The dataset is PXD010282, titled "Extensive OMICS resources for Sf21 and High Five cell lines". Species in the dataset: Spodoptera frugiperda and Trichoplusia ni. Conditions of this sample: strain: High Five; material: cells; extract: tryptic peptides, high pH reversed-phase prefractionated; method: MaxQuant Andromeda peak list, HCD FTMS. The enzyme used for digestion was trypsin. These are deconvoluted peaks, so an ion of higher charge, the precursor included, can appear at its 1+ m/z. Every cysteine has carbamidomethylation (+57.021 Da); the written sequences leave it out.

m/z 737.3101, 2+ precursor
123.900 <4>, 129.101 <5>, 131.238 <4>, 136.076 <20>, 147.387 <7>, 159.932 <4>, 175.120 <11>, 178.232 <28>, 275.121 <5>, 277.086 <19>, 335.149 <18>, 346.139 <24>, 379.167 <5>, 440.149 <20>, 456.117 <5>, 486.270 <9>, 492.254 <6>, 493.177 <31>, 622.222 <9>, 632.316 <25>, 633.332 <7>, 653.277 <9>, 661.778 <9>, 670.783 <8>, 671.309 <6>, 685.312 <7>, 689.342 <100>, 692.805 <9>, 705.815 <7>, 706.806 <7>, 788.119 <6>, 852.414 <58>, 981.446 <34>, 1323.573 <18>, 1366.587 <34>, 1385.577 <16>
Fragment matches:
175.120  y1
335.149  y2
632.316  y5
689.342  y6
852.414  y7
981.446  y8
346.139  b3
493.177  b4
622.222  b5
277.086  internal M(ox)E
440.149  internal YM(ox)E
136.076  imm(Y)
Leading candidate: (pyro)-QAYM(ox)EYGPSICR 0.99
Modified residues: cyclisation to pyroglutamate on the N-terminus and oxidation on M4 | Formula: C63H92N16O21S2 | Share of listed intensity explained: 62% | Backbone bonds with an ion: 7 of 11 | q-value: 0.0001 | Measured neutral mass: 1472.606 Da